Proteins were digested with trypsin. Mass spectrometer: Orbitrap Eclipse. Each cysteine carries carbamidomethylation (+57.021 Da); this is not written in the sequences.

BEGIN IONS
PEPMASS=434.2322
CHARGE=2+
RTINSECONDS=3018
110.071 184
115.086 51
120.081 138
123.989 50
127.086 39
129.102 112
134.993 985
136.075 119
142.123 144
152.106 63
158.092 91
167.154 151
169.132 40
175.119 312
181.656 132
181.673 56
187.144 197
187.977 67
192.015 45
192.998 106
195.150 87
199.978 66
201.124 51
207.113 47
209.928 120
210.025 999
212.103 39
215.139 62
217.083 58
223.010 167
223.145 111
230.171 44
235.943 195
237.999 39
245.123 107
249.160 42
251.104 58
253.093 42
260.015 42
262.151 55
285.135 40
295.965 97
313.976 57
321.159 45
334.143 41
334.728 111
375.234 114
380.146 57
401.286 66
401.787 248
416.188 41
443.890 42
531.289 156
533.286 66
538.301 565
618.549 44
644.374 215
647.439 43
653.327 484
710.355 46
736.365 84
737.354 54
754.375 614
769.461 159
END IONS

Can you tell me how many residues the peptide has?
Length: 7 residues.

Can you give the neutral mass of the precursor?
866.450 Da, where the mass equals 2 times (m/z − 1.00728).

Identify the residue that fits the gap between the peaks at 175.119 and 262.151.
The residue mass of serine (S) is 87.032, which matches the gap of 87.032.

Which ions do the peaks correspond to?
{"175.119": "y1 +R", "262.151": "y2 +S", "375.234": "y3 +L", "538.301": "y4 +Y", "653.327": "y5 +D", "754.375": "y6 +T", "215.139": "b2 +IT", "158.092": "y1-NH3", "245.123": "y2-NH3", "736.365": "y6-H2O", "737.354": "y6-NH3", "187.144": "a2", "380.146": "internal TDY", "136.075": "immonium Y"}

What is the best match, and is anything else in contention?
#1 ITDYLSR (confidence 99%)

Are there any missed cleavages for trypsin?
No missed sites.

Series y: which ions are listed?
y1, y2, y3, y4, y5 and y6.

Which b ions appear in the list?
b2.

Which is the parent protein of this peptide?
Uncharacterized protein Rv2716 (Rv2716, P9WL43), residues 185 to 191.